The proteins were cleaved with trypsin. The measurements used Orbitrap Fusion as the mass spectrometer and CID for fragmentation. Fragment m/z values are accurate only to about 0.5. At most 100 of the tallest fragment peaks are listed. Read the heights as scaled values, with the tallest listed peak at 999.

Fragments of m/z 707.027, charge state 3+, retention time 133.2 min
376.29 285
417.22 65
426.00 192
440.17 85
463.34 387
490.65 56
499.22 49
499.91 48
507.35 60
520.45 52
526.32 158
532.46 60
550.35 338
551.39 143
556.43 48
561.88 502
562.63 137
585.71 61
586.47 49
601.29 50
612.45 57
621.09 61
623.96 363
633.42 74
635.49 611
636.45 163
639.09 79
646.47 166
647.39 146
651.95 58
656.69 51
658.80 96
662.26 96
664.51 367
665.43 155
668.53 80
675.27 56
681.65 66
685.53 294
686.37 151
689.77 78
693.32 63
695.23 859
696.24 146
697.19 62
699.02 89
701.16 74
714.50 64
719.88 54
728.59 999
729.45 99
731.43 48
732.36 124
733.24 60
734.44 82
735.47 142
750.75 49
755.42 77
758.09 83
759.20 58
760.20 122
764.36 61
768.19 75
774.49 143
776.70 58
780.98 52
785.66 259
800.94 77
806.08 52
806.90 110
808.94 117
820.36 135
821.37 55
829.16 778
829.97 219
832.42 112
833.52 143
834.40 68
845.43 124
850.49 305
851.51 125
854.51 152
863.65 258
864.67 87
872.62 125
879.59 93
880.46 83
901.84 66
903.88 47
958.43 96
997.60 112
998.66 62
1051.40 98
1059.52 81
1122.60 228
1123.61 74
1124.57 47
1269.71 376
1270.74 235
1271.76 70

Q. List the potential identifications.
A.
- (tmt)-YNPQFGDAFWNSSK(tmt) - 0.99

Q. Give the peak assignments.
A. y1 at 376.29 | y5(2+) at 426.00 | y2 at 463.34 | b2 at 507.35 | y3 at 550.35 | y3 M+1 at 551.39 | b8(2+) at 561.88 | y9(2+) at 621.09 | b9(2+) at 635.49 | y4 at 664.51 | y4 M+1 at 665.43 | y10-H2O(2+) at 685.53 | b4-H2O at 714.50 | b10(2+) at 728.59 | b4 at 732.36 | b4 M+1 at 733.24 | b11(2+) at 785.66 | y12(2+) at 806.90 | b12(2+) at 829.16 | y5 at 850.49 | b13(2+) at 872.62 | b5 at 879.59 | y6 at 997.60 | y6 M+1 at 998.66 | b8 at 1122.60 | b8 M+1 at 1123.61 | b9 at 1269.71 | b9 M+1 at 1270.74

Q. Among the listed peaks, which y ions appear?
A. y1, y2, y3, y4, y5, y6, y9 and y12.